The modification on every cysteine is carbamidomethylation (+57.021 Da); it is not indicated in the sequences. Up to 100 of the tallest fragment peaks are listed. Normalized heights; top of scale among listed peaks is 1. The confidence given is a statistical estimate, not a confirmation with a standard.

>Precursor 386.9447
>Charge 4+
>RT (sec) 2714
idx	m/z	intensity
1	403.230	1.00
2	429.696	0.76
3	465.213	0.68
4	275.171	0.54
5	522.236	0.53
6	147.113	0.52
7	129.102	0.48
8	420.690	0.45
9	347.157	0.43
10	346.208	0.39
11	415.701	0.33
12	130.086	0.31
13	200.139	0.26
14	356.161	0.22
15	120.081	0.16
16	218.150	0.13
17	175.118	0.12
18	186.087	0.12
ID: GGRDHSTFANVGAGAK, 99%
Modified residues: none
Chemical formula: C64H101N23O22
Cleavages seen: 9 of 15
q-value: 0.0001
From protein: Outer membrane porin F (oprF, Q88L46)
Peak annotations: y1 (147.113), y2 (218.150), y3 (275.171), y4 (346.208), y5 (403.230), b7++ (356.161), b8++ (429.696), b9++ (465.213), b10++ (522.236), y1-H2O (129.102), y1-NH3 (130.086), y2-H2O (200.139), b7-H2O++ (347.157), b8-H2O++ (420.690), int(AN) (186.087), F immonium (120.081)

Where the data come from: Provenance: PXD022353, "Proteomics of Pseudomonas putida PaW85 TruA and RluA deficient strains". The specimen is from Pseudomonas putida KT2440. Digestion enzyme: trypsin. Acquisition instrument: LTQ Orbitrap XL.